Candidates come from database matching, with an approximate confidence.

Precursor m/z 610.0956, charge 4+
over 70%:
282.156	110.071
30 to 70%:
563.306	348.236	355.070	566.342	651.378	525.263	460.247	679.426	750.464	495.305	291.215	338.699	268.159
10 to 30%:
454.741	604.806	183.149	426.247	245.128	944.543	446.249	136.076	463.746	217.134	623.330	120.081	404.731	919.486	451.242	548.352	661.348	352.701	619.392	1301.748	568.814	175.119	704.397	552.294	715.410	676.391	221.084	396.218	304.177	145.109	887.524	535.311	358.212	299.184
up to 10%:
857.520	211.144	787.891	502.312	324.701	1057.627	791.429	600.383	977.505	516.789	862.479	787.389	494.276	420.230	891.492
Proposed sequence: (+144.10)-SPPHIYSPIPFLGHAIAFGK(+144.10) (99%)
Mods: an iTRAQ 4-plex tag on the N-terminus and an iTRAQ 4-plex tag on K20
Elemental formula: C113[13C]6H177N27[15N]2O26
Calculated monoisotopic mass: 2436.3562 Da
Precursor mass error: -1.2 ppm
Explained intensity: 64%
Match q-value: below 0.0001
Protein's organism: Mus musculus
Neutral mass: 2436.353 Da
Order taken from the database: S1-P3, P8-I9, P10-F11
Peak labels: 291.215 [y1+], 348.236 [y2+], 495.305 [y3+], 566.342 [y4+], 679.426 [y5+], 750.464 [y6+], 887.524 [y7+], 944.543 [y8+], 1057.627 [y9+], 1301.748 [y11+], 651.378 [y11++], 426.247 [b3+], 563.306 [b4+], 282.156 [b4++], 676.391 [b5+], 338.699 [b5++], 420.230 [b6++], 463.746 [b7++], 568.814 [b9++], 454.741 [b7-H2O++], 535.311 [a4+], 183.149 [PI-CO internal], 211.144 [PI internal], 217.134 [PF-CO internal], 245.128 [PF internal], 358.212 [IPF internal], 552.294 [PFLGH internal], 623.330 [PFLGHA internal], 110.071 [imm. H], 120.081 [imm. F], 136.076 [imm. Y], 145.109 [tag ion]

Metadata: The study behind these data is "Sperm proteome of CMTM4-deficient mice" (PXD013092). Sample organism: Mus musculus. Experimental condition: material: sperm; itraq mix: Cmtm4 knockout and wild type. The proteins had been digested by trypsin. MS/MS acquired on Q Exactive.